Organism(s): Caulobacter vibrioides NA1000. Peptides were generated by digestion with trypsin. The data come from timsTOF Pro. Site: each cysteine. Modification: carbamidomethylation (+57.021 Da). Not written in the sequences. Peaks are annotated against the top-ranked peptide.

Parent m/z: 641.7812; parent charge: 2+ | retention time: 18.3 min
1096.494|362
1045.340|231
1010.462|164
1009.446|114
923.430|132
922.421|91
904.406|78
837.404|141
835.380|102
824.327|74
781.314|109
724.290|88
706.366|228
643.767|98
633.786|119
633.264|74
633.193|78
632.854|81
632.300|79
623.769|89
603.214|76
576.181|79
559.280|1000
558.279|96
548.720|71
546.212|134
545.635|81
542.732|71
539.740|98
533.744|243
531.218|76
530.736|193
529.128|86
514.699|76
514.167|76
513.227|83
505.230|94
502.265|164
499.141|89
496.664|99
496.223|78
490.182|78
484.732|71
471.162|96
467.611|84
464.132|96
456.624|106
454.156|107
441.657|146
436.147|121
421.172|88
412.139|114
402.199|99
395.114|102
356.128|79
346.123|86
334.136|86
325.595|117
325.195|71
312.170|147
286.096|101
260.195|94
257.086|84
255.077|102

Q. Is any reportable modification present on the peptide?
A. No.

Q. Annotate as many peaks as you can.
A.
502.265 → y4
559.280 → y5
835.380 → y7
922.421 → y8
1009.446 → y9
505.230 → y9++
1096.494 → y10
724.290 → b7
781.314 → b8
904.406 → y8-H2O
496.223 → y9-H2O++
539.740 → y10-H2O++
633.264 → parent-NH3++
334.136 → int. EFG
421.172 → int. SEFG

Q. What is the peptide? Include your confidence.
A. DASSSEFGPTER
Match probability: 99%
Could also be: -

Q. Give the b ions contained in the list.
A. b7 and b8.